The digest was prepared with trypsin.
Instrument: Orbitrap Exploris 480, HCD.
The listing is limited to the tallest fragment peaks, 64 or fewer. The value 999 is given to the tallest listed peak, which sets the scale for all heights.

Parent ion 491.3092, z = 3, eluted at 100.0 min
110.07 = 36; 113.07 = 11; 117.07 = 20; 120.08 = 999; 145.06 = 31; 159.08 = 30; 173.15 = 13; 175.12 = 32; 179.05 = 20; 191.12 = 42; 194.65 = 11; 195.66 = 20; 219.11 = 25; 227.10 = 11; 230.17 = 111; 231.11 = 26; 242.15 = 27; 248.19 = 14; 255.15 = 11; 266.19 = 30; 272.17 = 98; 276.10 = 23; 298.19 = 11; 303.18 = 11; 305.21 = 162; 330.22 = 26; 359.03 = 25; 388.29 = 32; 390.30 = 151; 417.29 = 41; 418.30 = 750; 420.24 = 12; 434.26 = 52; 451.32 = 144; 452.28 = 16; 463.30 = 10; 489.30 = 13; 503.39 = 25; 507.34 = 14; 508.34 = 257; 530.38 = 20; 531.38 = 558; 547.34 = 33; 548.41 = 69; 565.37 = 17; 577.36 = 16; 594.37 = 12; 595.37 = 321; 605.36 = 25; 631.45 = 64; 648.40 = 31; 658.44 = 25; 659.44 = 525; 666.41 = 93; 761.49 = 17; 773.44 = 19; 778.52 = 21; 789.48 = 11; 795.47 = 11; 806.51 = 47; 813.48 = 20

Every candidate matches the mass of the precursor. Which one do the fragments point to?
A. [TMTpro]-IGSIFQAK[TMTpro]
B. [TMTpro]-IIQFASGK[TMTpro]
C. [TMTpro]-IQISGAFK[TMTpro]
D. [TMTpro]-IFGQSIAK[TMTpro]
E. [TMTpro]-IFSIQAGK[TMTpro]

B
Matched b and y ions: 2 for A, 10 for B, 4 for C, 3 for D and 4 for E.

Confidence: 0.99
Peak labels:
- int. SG-CO, 117.07
- Imm-F, 120.08
- int. SG, 145.06
- int. AS, 159.08
- int. FA-CO, 191.12
- int. FA, 219.11
- int. IQ, 242.15
- y3++, 298.19
- intact tag, 305.21
- a1, 390.30
- b1, 418.30
- y1, 451.32
- a2, 503.39
- y2, 508.34
- b2, 531.38
- y3-H2O, 577.36
- y3, 595.37
- a3, 631.45
- y4-H2O, 648.40
- b3, 659.44
- y4, 666.41
- a4, 778.52
- b4-NH3, 789.48
- y5-H2O, 795.47
- b4, 806.51
- y5, 813.48